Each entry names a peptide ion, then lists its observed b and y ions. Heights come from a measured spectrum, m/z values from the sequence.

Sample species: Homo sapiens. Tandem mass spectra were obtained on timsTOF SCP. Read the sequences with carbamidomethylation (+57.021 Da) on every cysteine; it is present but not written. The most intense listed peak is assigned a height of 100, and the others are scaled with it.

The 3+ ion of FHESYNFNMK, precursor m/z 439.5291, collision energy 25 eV
278.153  100% "y_2"
285.135  92% "b_2"
392.196  90% "y_3"
414.177  51% "b_3"
501.209  44% "b_4"
539.265  50% "y_4"
653.308  57% "y_5"
664.273  47% "b_5"
778.315  88% "b_6"

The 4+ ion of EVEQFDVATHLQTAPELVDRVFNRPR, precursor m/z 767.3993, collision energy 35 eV
358.161  62% "b_3"
486.219  37% "b_4"
748.315  48% "b_6"
749.418  100% "y_12 2+"
784.936  96% "y_13 2+"
835.460  77% "y_14 2+"
899.490  67% "y_15 2+"
956.032  78% "y_16 2+"

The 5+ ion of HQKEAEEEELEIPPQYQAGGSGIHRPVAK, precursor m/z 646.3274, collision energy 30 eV
426.696  59% "b_7 2+"
439.272  63% "y_8 2+"
482.788  72% "y_9 2+"
539.809  14% "y_11 2+"
555.739  100% "b_9 2+"
570.372  59% "y_5"
575.328  58% "y_12 2+"
612.281  65% "b_10 2+"
639.357  62% "y_13 2+"
676.802  72% "b_11 2+"
707.431  72% "y_6"
720.889  46% "y_14 2+"
723.342  37% "b_6"
733.344  60% "b_12 2+"
781.870  42% "b_13 2+"
784.918  13% "y_15 2+"
833.445  86% "y_16 2+"
881.971  59% "y_17 2+"
1078.612  33% "y_11"

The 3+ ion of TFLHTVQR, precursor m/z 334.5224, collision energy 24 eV
303.178  85% "y_2"
320.680  100% "y_5 2+"
402.246  49% "y_3"
503.294  81% "y_4"
640.353  49% "y_5"

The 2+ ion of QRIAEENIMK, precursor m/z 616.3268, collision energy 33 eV
278.153  89% "y_2"
285.167  100% "b_2"
398.251  87% "b_3"
469.288  45% "b_4"
505.280  69% "y_4"
598.331  63% "b_5"
634.323  28% "y_5"
727.373  8% "b_6"
834.403  62% "y_7"
841.416  67% "b_7"
954.500  31% "b_8"
1085.541  40% "b_9"

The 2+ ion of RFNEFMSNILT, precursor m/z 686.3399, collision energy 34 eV
418.220  79% "b_3"
547.262  99% "b_4"
694.331  40% "b_5"
825.371  100% "b_6"
1026.446  38% "b_8"
1139.530  58% "b_9"
1252.614  8% "b_10"

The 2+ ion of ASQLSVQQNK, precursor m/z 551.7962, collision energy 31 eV
389.214  43% "y_3"
400.219  54% "b_4"
487.251  59% "b_5"
517.273  68% "y_4"
586.320  28% "b_6"
616.341  26% "y_5"
703.373  100% "y_6"
714.378  20% "b_7"
816.457  92% "y_7"
944.516  5% "y_8"
956.480  20% "b_9"

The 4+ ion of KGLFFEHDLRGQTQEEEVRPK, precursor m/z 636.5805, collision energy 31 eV
443.735  56% "y_7 2+"
446.276  50% "b_4"
499.335  99% "y_4"
544.282  100% "b_9 2+"
622.318  69% "y_10 2+"
628.378  87% "y_5"
714.873  79% "b_12 2+"
757.420  72% "y_6"
842.934  75% "y_14 2+"
886.463  39% "y_7"
975.985  49% "y_16 2+"

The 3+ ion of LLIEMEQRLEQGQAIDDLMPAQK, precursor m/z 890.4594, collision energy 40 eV
227.175  53% "b_2"
275.171  56% "y_2"
340.259  12% "b_3"
346.208  35% "y_3"
443.261  100% "y_4"
459.223  38% "y_8 2+"
469.302  40% "b_4"
507.276  63% "b_8 2+"
563.818  80% "b_9 2+"
574.302  36% "y_5"
600.343  47% "b_5"
615.313  74% "y_11 2+"
628.339  66% "b_10 2+"
687.386  27% "y_6"
692.369  58% "b_11 2+"
707.853  46% "y_13 2+"
720.879  20% "b_12 2+"
729.385  53% "b_6"
784.909  47% "b_13 2+"
802.413  31% "y_7"
820.427  39% "b_14 2+"
828.917  80% "y_15 2+"
857.444  49% "b_7"
876.969  63% "b_15 2+"
906.967  46% "y_16 2+"
917.440  26% "y_8"
934.483  21% "b_16 2+"
1013.545  12% "b_8"
1030.524  33% "y_9"
1035.518  58% "y_18 2+"
1101.038  57% "y_19 2+"
1101.561  33% "y_10"
1126.629  27% "b_9"
1165.559  58% "y_20 2+"
1222.101  58% "y_21 2+"
1255.672  32% "b_10"

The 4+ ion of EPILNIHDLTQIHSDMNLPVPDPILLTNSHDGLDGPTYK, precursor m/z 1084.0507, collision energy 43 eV
340.187  58% "b_3"
453.271  36% "b_4"
508.277  61% "y_4"
551.762  38% "y_10 2+"
565.298  100% "y_5"
652.299  41% "y_12 2+"
680.398  34% "b_6"
694.383  32% "b_12 2+"
702.823  60% "y_13 2+"
762.912  61% "b_13 2+"
863.942  35% "b_15 2+"
920.976  63% "y_17 2+"
1043.025  51% "b_18 2+"
1076.550  49% "y_20 2+"
1125.076  60% "y_21 2+"
1473.719  38% "y_27 2+"

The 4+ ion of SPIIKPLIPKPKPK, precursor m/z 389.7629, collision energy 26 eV
244.166  85% "y_2"
347.734  68% "y_6 2+"
411.260  100% "b_4"
469.313  99% "y_4"
573.392  83% "y_10 2+"
597.408  9% "y_5"
694.461  72% "y_6"